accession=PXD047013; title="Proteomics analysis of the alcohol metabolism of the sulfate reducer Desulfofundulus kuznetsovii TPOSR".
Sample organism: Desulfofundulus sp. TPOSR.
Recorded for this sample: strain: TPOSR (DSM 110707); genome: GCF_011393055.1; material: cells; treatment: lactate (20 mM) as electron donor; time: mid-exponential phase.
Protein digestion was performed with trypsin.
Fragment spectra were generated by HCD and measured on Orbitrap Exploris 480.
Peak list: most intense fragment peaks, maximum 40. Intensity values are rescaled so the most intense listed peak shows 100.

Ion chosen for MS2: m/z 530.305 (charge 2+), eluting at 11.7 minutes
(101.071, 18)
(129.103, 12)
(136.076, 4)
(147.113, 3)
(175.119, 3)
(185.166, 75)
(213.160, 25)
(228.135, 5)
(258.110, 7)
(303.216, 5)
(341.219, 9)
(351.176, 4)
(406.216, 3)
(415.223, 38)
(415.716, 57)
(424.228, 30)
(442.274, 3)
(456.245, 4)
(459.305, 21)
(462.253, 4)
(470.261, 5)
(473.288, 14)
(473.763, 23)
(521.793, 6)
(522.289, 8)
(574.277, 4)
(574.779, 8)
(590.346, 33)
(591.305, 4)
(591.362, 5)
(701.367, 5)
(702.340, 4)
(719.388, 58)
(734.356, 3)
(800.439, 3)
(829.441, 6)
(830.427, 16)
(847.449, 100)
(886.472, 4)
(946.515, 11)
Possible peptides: {"LVQEMGVRK": "99%"}
Calculated monoisotopic mass: 1058.5906 Da
Bonds covered: 7 of 8
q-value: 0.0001
Protein: L-lactate dehydrogenase complex protein LldG (SAMN02745219_00335, A0A1M6B7G7)
Location: 49-57
Fragment ions: {"147.113": "y1", "303.216": "y2", "459.305": "y4", "590.346": "y5", "719.388": "y6", "847.449": "y7", "424.228": "y7++", "946.515": "y8", "473.763": "y8++", "213.160": "b2", "341.219": "b3", "470.261": "b4", "129.103": "y1-H2O", "442.274": "y4-NH3", "829.441": "y7-H2O", "830.427": "y7-NH3", "415.223": "y7-H2O++", "415.716": "y7-NH3++", "185.166": "a2", "521.793": "precursor-NH3++", "228.135": "VQ internal", "258.110": "QE internal", "101.071": "imm(Q)"}